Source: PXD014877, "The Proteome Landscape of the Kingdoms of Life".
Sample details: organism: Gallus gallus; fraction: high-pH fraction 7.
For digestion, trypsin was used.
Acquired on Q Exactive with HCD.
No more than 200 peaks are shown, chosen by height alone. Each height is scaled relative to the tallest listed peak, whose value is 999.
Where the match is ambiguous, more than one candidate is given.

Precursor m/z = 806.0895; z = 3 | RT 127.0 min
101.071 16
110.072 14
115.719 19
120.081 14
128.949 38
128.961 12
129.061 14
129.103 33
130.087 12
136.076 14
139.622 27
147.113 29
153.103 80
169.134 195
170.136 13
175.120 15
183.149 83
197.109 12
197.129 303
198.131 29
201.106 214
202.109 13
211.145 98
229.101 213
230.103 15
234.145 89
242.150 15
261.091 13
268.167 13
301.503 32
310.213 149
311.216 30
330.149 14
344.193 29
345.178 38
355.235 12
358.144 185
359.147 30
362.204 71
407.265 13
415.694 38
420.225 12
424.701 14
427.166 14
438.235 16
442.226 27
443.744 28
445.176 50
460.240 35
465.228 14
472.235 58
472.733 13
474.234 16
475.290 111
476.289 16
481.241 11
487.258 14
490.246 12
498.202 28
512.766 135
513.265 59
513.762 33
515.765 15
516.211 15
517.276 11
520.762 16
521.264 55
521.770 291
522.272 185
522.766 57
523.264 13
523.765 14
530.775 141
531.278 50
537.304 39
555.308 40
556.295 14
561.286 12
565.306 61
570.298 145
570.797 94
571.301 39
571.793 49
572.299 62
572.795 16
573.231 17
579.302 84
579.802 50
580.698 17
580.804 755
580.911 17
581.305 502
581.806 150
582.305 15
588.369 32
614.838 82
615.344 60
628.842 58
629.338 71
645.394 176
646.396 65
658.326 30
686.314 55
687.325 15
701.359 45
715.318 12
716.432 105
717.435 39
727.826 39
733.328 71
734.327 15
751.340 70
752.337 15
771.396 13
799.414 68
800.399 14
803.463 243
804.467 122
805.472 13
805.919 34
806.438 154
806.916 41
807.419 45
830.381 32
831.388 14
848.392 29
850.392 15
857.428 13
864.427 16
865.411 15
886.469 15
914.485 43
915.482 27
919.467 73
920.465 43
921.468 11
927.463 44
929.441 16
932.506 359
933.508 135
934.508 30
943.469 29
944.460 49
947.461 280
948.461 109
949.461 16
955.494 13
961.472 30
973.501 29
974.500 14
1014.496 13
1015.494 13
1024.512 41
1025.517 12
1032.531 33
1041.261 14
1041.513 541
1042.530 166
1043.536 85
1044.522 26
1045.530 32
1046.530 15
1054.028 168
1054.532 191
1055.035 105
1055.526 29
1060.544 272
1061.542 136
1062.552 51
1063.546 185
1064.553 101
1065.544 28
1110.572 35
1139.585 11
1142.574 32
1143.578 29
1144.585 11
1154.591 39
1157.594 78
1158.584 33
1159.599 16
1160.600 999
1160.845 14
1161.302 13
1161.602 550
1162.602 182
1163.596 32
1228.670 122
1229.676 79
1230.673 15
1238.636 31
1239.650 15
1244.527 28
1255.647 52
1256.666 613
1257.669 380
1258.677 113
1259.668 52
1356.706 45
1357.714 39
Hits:
1. VPLPPSHASSSPVPMESAGLLQSK, very high, 99%
PTMs: none | Chemical formula: C106H174N28O34S | Precursor error: -0.1 ppm | Matched intensity: 72% | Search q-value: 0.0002 | Taxon: Gallus gallus | Precursor neutral mass: 2415.247 Da | Residues whose order the peaks leave open: V1-P2, P5-S9
Assigned peaks:
101.07 → immonium Q
110.07 → immonium H
129.10 → y1-H2O
130.09 → y1-NH3
147.11 → y1
169.13 → a2
170.14 → a2 isotope
183.15 → int. PL-CO
197.13 → b2
198.13 → b2 isotope
201.11 → int. PM-CO
202.11 → int. PM-CO isotope
211.15 → int. PL
229.10 → int. PM
230.10 → int. PM isotope
234.15 → y2
242.15 → int. LQ
261.09 → int. ME
310.21 → b3
311.22 → b3 isotope
344.19 → y3-H2O
345.18 → y3-NH3
355.24 → int. LLQ
358.14 → int. PME
359.15 → int. PME isotope
362.20 → y3
407.27 → b4
443.74 → b9++
445.18 → int. PMES
475.29 → y4
487.26 → b10++
516.21 → int. PMESA
521.77 → b11-H2O++
522.27 → b11-H2O++ isotope
530.78 → b11++
531.28 → b11++ isotope
570.30 → b12-H2O++
570.80 → b12-H2O++ isotope
571.30 → b12-H2O++ 2nd isotope
571.79 → y11-H2O++
572.30 → y11-H2O++ isotope
573.23 → int. PMESAG
579.30 → b12++
579.80 → b12++ isotope
580.80 → y11++
581.31 → y11++ isotope
581.81 → y11++ 2nd isotope
582.31 → y11++ 3rd isotope
588.37 → y5
628.84 → b13++
629.34 → int. PLPPSH
645.39 → y6
646.40 → y6 isotope
716.43 → y7
717.44 → y7 isotope
803.46 → y8
804.47 → y8 isotope
805.47 → y8 2nd isotope
932.51 → y9
933.51 → y9 isotope
934.51 → y9 2nd isotope
955.49 → b10-H2O
1042.53 → b11-H2O
1043.54 → b11-H2O isotope
1045.53 → y10-H2O
1046.53 → y10-H2O isotope
1054.03 → y21++
1054.53 → y21++ isotope
1055.04 → y21++ 2nd isotope
1060.54 → b11
1061.54 → b11 isotope
1062.55 → b11 2nd isotope
1063.55 → y10
1064.55 → y10 isotope
1110.57 → y22++
1139.59 → b12-H2O
1157.59 → b12
1160.60 → y11
1161.60 → y11 isotope
1162.60 → y11 2nd isotope
1163.60 → y11 3rd isotope
1228.67 → a13
1229.68 → a13 isotope
1230.67 → a13 2nd isotope
1256.67 → b13
1257.67 → b13 isotope
1258.68 → b13 2nd isotope